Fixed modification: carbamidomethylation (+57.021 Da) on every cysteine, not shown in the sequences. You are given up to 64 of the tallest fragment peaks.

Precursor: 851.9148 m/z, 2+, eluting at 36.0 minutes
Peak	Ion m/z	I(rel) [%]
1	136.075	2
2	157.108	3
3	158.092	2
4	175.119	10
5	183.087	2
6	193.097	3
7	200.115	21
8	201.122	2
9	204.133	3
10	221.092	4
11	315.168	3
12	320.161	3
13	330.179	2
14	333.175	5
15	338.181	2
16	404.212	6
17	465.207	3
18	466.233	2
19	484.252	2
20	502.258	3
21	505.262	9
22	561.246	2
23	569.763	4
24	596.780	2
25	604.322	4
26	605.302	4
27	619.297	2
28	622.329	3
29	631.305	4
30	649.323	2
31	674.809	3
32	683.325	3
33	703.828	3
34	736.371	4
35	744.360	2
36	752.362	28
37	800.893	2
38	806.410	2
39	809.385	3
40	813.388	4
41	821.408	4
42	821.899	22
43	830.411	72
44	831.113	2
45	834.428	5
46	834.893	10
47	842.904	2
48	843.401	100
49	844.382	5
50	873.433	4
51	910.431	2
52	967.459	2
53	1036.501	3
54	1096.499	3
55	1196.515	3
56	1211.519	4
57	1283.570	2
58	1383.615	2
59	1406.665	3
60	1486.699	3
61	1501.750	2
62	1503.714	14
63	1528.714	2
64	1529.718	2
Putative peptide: (+43.01)-RPPLCYHNGVQYR - 90%
Modified residues: carbamylation on the N-terminus; Chemical formula: C74H111N25O20S; Calculated mass: 1701.8158 Da; Explained intensity: 54%; Bond coverage: 11 of 12; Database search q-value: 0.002; Protein: Thrombospondin-1 (THBS1, P07996); Protein positions: 314-326; Taxon: Homo sapiens; Residues the ladder does not order: P3-L4
What each peak is: 843.401 p-NH3^2, 752.362 y12^2, 200.115 b1, 1503.714 y12, 175.119 y1, 569.763 b9^2, 873.433 y7, 605.302 y5-NH3, 736.371 y6, 157.108 y1-H2O, 703.828 y11^2, 1406.665 y11, 1036.501 y8, 1486.699 y12-NH3, 683.325 b11^2, 622.329 y5, 1196.515 y9, 674.809 b11-NH3^2, 649.323 b5-H2O, 619.297 b10^2, 1529.718 b12 isotope, 136.075 imm. Y, 842.904 p-H2O^2, 158.092 y1-NH3, 1528.714 b12, 967.459 b7, 338.181 y2, 466.233 y3, 561.246 b9-NH3^2

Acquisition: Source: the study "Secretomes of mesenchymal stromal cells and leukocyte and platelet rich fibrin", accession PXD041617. The sample derives from Homo sapiens. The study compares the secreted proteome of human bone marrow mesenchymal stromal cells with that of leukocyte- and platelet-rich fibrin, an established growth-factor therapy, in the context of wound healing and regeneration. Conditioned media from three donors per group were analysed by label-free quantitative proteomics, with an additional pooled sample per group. Sample conditions: material: L-PRF conditioned medium; extract: conditioned medium, 3 kDa ultrafiltration. Digest: trypsin. Spectra were recorded on LTQ Orbitrap Elite using HCD fragmentation.